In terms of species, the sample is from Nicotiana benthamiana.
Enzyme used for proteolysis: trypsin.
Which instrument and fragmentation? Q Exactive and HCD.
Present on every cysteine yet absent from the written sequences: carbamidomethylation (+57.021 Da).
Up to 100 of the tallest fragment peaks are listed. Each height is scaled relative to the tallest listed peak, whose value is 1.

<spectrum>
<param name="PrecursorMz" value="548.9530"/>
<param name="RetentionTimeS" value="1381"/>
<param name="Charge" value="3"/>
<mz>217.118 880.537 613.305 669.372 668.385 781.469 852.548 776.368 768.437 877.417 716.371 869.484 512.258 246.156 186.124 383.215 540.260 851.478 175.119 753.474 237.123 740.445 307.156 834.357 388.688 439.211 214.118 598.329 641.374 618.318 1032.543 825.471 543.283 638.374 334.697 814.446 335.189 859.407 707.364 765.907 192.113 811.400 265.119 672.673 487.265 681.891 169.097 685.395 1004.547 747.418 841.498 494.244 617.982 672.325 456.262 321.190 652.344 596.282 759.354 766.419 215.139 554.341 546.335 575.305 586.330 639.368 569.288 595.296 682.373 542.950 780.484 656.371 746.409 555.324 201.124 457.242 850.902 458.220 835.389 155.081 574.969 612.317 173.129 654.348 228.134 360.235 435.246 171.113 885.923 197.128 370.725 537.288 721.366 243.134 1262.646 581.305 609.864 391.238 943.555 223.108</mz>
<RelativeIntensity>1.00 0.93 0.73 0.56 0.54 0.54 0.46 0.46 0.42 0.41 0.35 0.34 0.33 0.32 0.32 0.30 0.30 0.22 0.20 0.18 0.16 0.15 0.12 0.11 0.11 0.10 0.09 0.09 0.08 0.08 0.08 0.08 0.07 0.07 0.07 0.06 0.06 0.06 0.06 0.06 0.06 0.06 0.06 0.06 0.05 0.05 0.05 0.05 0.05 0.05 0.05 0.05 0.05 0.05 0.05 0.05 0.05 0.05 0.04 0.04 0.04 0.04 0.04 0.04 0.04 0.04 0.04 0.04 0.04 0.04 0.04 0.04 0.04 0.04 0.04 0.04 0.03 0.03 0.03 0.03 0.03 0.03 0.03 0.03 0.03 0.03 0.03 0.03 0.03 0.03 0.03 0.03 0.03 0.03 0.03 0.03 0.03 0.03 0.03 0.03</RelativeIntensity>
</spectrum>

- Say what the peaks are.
    613.305 y5
  669.372 b6
  776.368 y6
  768.437 b7
  877.417 y7
  716.371 y12(2+)
  869.484 b8
  512.258 y4
  246.156 y2
  186.124 a2
  383.215 y3
  851.478 b8-H2O
  175.119 y1
  237.123 internal-TY-CO
  740.445 a7
  307.156 y5(2+)
  388.688 y6(2+)
  439.211 y7(2+)
  214.118 b2
  598.329 b5
  641.374 a6
  1032.543 b9
  543.283 p-NH3(3+)
  335.189 b6(2+)
  859.407 y7-H2O
  707.364 y12-H2O(2+)
  765.907 y13(2+)
  192.113 y3(2+)
  265.119 internal-TY
  1004.547 a9
  494.244 y4-H2O
  652.344 b6-NH3
  596.282 y5-NH3
  595.296 y5-H2O
  542.950 p-H2O(3+)
  201.124 internal-VT
  173.129 internal-VT-CO
  435.246 b8(2+)
  171.113 internal-AV
  1262.646 b11
  581.305 b5-NH3

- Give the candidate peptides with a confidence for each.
  #1 NVIRDAVTYTEHAR - very high

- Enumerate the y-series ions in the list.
  y1, y2, y3, y4, y5, y6, y7, y12 and y13.

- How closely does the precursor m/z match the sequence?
  Expected m/z 548.9533; deviation -0.5 ppm.